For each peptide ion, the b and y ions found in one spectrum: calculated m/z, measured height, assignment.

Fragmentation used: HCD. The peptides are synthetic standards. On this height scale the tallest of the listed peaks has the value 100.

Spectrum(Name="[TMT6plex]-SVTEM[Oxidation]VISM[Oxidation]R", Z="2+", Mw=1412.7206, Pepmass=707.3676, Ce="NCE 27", peaks={175.119: (100, "y1"), 317.202: (100, "b1"), 416.271: (100, "b2"), 646.361: (100, "b4"), 892.465: (50, "b6"), 1005.549: (100, "b7")})

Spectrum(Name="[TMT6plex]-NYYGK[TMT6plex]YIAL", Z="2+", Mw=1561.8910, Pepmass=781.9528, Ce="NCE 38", peaks={316.223: (22, "y3"), 344.213: (82, "b1"), 479.286: (33, "y4"), 507.276: (54, "b2"), 528.818: (18, "y7²⁺"), 542.813: (61, "b5²⁺"), 610.350: (75, "y8²⁺"), 624.345: (100, "b6²⁺"), 670.340: (29, "b3"), 680.887: (67, "b7²⁺"), 716.405: (57, "b8²⁺"), 727.361: (16, "b4"), 836.544: (11, "y5"), 893.566: (19, "y6"), 1056.629: (19, "y7"), 1247.682: (7, "b6")})

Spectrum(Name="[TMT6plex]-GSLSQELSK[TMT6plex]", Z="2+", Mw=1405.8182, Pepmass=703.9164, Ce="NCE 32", peaks={287.192: (30, "b1"), 374.224: (57, "b2"), 376.276: (65, "y1"), 463.308: (78, "y2"), 487.308: (64, "b3"), 574.340: (45, "b4"), 576.392: (86, "y3"), 702.398: (43, "b5"), 705.434: (45, "y4"), 831.441: (100, "b6"), 833.493: (35, "y5"), 920.525: (69, "y6"), 944.525: (56, "b7"), 1031.557: (33, "b8"), 1033.609: (26, "y7"), 1120.641: (21, "y8")})

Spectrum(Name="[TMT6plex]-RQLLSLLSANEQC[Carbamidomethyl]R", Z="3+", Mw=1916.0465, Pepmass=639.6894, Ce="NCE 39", peaks={175.119: (31, "y1"), 193.639: (4, "b1²⁺"), 257.669: (14, "b2²⁺"), 314.211: (23, "b3²⁺"), 335.150: (12, "y2"), 353.650: (2, "y5²⁺"), 370.753: (22, "b4²⁺"), 386.271: (8, "b1"), 389.169: (1, "y6²⁺"), 414.269: (100, "b5²⁺"), 432.685: (1, "y7²⁺"), 463.208: (31, "y3"), 470.811: (74, "b6²⁺"), 514.330: (3, "b2"), 527.353: (48, "b7²⁺"), 570.869: (39, "b8²⁺"), 592.251: (18, "y4"), 606.387: (12, "b9²⁺"), 627.414: (7, "b3"), 663.409: (18, "b10²⁺"), 706.294: (38, "y5"), 727.930: (11, "b11²⁺"), 740.498: (8, "b4"), 777.331: (36, "y6"), 791.959: (4, "b12²⁺"), 827.530: (25, "b5"), 864.363: (99, "y7"), 871.975: (3, "b13²⁺"), 940.614: (20, "b6"), 977.447: (28, "y8"), 1053.698: (5, "b7"), 1090.531: (7, "y9"), 1177.563: (8, "y10")})

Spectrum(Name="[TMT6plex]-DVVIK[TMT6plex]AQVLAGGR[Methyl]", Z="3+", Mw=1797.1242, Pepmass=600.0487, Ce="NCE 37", peaks={189.135: (40, "y1"), 246.156: (4, "y2"), 303.178: (11, "y3"), 345.197: (61, "b1"), 374.215: (21, "y4"), 444.266: (40, "b2"), 487.299: (31, "y5"), 507.342: (55, "b5²⁺"), 542.860: (38, "b6²⁺"), 543.334: (46, "b3"), 571.864: (33, "y9²⁺"), 586.367: (25, "y6"), 606.889: (100, "b7²⁺"), 628.406: (38, "y10²⁺"), 656.418: (96, "b4"), 677.940: (41, "y11²⁺"), 712.966: (42, "b9²⁺"), 714.426: (21, "y7"), 727.474: (64, "y12²⁺"), 748.484: (25, "b10²⁺"), 776.995: (18, "b11²⁺"), 785.463: (69, "y8"), 805.506: (24, "b12²⁺"), 1142.721: (5, "y9")})

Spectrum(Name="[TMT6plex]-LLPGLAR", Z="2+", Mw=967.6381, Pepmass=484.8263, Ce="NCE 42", peaks={175.119: (100, "y1"), 246.156: (11, "y2"), 257.161: (3, "y5²⁺"), 343.254: (94, "b1"), 359.240: (4, "y3"), 416.262: (6, "y4"), 456.338: (90, "b2"), 513.314: (55, "y5"), 553.391: (2, "b3"), 610.413: (83, "b4"), 626.398: (27, "y6"), 723.497: (25, "b5")})

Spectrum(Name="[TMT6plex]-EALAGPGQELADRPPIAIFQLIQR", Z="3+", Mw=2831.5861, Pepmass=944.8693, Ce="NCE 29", peaks={175.119: (20, "y1"), 359.213: (20, "b1"), 430.250: (20, "b2"), 543.334: (30, "b3"), 614.371: (30, "b4"), 648.395: (20, "y11²⁺"), 671.393: (20, "b5"), 726.446: (100, "y12²⁺"), 769.412: (50, "b13²⁺"), 876.020: (20, "y15²⁺"), 958.526: (10, "b17²⁺"), 1015.068: (20, "b18²⁺"), 1081.608: (20, "y19²⁺"), 1082.568: (20, "b9"), 1110.118: (40, "y20²⁺"), 1145.637: (40, "y21²⁺"), 1152.631: (20, "b20²⁺"), 1202.179: (20, "y22²⁺"), 1209.173: (10, "b21²⁺"), 1237.698: (30, "y23²⁺"), 1295.783: (50, "y11"), 1329.745: (20, "b23²⁺"), 1381.716: (40, "b12")})

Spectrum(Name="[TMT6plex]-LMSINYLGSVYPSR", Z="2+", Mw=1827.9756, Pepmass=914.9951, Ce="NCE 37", peaks={175.119: (41, "y1"), 262.151: (2, "y2"), 343.254: (100, "b1"), 359.204: (38, "y3"), 474.295: (50, "b2"), 522.267: (21, "y4"), 561.327: (57, "b3"), 621.336: (7, "y5"), 674.411: (27, "b4"), 708.367: (7, "y6"), 765.389: (28, "y7"), 788.454: (64, "b5"), 878.473: (21, "y8"), 951.517: (46, "b6"), 1041.536: (16, "y9"), 1064.601: (16, "b7"), 1121.623: (14, "b8"), 1155.579: (37, "y10"), 1208.655: (22, "b9"), 1268.663: (19, "y11"), 1307.723: (7, "b10"), 1355.695: (41, "y12"), 1470.786: (8, "b11"), 1486.736: (50, "y13"), 1654.871: (8, "b13")})

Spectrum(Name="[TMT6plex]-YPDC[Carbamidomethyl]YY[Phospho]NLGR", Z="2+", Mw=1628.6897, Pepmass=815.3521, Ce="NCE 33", peaks={175.119: (22, "y1"), 232.140: (12, "y2"), 345.224: (4, "y3"), 393.234: (100, "b1"), 459.267: (5, "y4"), 605.313: (38, "b3"), 619.239: (9, "y9²⁺"), 702.297: (3, "y5"), 765.344: (8, "b4"), 865.360: (4, "y6"), 928.407: (9, "b5"), 1025.391: (27, "y7"), 1140.418: (7, "y8"), 1171.437: (3, "b6"), 1237.471: (68, "y9"), 1285.480: (7, "b7"), 1398.564: (4, "b8"), 1455.585: (8, "b9")})

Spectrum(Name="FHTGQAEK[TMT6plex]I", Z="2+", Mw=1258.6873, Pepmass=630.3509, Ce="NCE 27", peaks={285.135: (100, "b2"), 286.135: (18, "b5²⁺"), 386.182: (27, "b3"), 489.360: (8, "y2"), 556.817: (19, "y8²⁺"), 564.804: (18, "b8²⁺"), 571.262: (11, "b5"), 618.402: (13, "y3"), 642.299: (6, "b6"), 689.440: (12, "y4"), 817.498: (6, "y5"), 874.520: (40, "y6"), 975.567: (83, "y7")})